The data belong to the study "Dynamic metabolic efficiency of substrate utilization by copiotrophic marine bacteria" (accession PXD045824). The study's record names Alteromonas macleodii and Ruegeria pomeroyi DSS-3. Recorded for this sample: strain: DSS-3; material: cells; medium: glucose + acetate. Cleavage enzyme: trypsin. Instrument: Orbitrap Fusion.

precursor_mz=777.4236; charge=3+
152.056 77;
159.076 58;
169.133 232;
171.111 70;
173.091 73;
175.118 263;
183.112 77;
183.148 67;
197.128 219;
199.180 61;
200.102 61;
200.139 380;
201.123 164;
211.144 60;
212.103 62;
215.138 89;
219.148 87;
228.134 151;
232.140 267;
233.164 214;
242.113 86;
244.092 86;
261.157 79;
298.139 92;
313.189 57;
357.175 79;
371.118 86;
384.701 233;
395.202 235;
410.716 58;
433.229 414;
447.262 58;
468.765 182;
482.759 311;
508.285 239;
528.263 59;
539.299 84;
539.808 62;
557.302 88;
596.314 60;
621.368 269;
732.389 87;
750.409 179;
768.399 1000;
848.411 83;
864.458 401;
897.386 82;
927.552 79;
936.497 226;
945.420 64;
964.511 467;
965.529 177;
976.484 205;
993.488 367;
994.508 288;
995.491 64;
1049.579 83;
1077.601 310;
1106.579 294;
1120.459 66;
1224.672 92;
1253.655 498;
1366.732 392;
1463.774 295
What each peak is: 175.118 [y1] | 232.140 [y2] | 395.202 [y3] | 508.285 [y4] | 621.368 [y5] | 750.409 [y6] | 864.458 [y7] | 993.488 [y8] | 1106.579 [y9] | 1253.655 [y10] | 1366.732 [y11] | 173.091 [b2] | 557.302 [b5] | 768.399 [b7] | 384.701 [b7 2+] | 433.229 [b8 2+] | 964.511 [b9] | 482.759 [b9 2+] | 1077.601 [b10] | 539.299 [b10 2+] | 1224.672 [b11] | 976.484 [y8-NH3] | 848.411 [b8-NH3] | 169.133 [int. PV-CO] | 197.128 [int. PV] | 212.103 [int. PN] | 233.164 [int. IF-CO] | 244.092 [int. EN] | 261.157 [int. IF] | 357.175 [int. LEN]
Proposed peptide: TAIRDPNPVIFLENEILYGR
Probability correct: 0.99
Mods: none
Chemical formula: C106H168N28O31
Precursor mass error: +2.5 ppm
Share of listed intensity explained: 68%
Neutral mass: 2329.249 Da
Residues the ladder does not order: T1-A2, I3-D5, P6-N7